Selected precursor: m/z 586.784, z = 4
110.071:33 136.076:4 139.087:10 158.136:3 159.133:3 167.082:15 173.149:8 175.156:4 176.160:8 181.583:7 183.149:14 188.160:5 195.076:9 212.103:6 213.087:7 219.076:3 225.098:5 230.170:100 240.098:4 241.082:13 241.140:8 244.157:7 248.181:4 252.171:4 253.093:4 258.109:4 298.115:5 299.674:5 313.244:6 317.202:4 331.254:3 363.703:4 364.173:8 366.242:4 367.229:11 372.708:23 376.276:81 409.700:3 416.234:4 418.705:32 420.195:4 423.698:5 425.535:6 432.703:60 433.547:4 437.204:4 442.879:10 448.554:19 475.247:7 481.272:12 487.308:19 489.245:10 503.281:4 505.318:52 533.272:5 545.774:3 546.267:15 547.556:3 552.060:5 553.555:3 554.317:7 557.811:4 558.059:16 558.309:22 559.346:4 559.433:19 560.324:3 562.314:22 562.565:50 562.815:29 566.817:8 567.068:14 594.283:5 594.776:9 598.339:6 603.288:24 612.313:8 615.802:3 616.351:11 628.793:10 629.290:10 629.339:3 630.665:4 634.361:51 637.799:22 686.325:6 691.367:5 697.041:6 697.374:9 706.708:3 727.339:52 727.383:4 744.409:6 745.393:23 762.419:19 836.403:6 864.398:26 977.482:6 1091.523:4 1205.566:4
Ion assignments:
* 110.07 = immonium H
* 225.10 = internal-DH-CO
* 230.17 = intact tag
* 240.10 = internal-QE-H2O
* 241.14 = b2++
* 244.16 = y2-H2O++
* 253.09 = internal-DH
* 258.11 = internal-QE
* 364.17 = b4++
* 367.23 = b1+
* 372.71 = y4-H2O++
* 376.28 = y1+
* 423.70 = b5-H2O++
* 432.70 = b5++
* 481.27 = b2+
* 487.31 = y2-H2O+
* 489.25 = b6++
* 505.32 = y2+
* 546.27 = b7++
* 594.28 = b8-H2O++
* 594.78 = b8-NH3++
* 603.29 = b8++
* 612.31 = b3+
* 616.35 = y3-H2O+
* 634.36 = y3+
* 637.80 = b9-H3PO4++
* 686.33 = b10-H3PO4++
* 727.34 = b4+
* 744.41 = y4-H2O+
* 745.39 = y4-NH3+
* 762.42 = y4+
* 836.40 = a5+
* 864.40 = b5+
* 977.48 = b6+
* 1091.52 = b7+
* 1205.57 = b8+
Candidate sequences:
* [TMT6plex]-HNMDHINNS[Phospho]PIQEEK[TMT6plex] - 99%
Chemical formula: C90[13C]8H157N26[15N]2O34PS
Bonds covered: 12 of 14
Taxon: Plasmodium falciparum
Observed mass: 2343.107 Da
Order not shown by the fragments: S9-I11

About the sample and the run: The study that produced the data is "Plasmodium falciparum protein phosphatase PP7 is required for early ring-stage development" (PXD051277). The sample material stems from Plasmodium falciparum 3D7. Sample details: strain: 3D7 DiCre PP7-HA:loxP; material: schizonts (saponin-lysed parasite pellet); medium: RPMI 1640 with Albumax II in human erythrocytes; extract: SMOAC phosphopeptide enrichment, basic reversed-phase fractionation; tmt channels: vehicle (DMSO) vs rapamycin-induced PP7 disruption, 5 each; fraction: fraction 4. Cleaved with trypsin. Instrument: Orbitrap Eclipse; fragmentation: HCD.